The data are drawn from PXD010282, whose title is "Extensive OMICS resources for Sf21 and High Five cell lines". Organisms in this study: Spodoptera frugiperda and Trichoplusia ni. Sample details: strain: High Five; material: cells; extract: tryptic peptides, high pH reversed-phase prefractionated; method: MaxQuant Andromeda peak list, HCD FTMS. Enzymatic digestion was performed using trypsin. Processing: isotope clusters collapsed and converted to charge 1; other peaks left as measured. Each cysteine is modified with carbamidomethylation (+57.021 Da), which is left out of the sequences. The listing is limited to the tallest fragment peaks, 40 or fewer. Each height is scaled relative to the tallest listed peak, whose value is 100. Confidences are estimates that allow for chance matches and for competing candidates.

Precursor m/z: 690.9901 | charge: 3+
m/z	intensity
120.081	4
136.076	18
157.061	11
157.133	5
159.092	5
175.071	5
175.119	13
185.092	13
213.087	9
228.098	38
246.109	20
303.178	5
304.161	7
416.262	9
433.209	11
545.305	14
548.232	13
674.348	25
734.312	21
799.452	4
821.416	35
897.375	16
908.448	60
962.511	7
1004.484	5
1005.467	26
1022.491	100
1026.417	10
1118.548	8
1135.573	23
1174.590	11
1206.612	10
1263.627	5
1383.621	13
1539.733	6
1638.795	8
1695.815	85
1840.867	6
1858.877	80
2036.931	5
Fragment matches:
- y1 +R, 175.119
- y2 +E, 304.161
- y3 +E, 433.209
- y4 +D, 548.232
- y5 +W, 734.312
- y6 +Y, 897.375
- y7 +E, 1026.417
- y10 +PLF, 1383.621
- y11 +R, 1539.733
- y12 +V, 1638.795
- y13 +G, 1695.815
- y14 +Y, 1858.877
- b2 +DP, 213.087
- b10, 1174.590
- y14-H2O, 1840.867
- a2, 185.092
- F immonium, 120.081
- Y immonium, 136.076
- W immonium, 159.092
What it could be: {"DPYGVRPLFEYWDEER": "99%"}
Mods: none
Elemental formula: C96H131N23O29
Intensity explained: 46%
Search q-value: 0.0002
Protein match: Asparagine synthetase [glutamine-hydrolyzing] (LOC113495260, A0A7E5VN03)
Location: 139-154
Species: Trichoplusia ni
Order taken from the database: D1-P2, P7-F9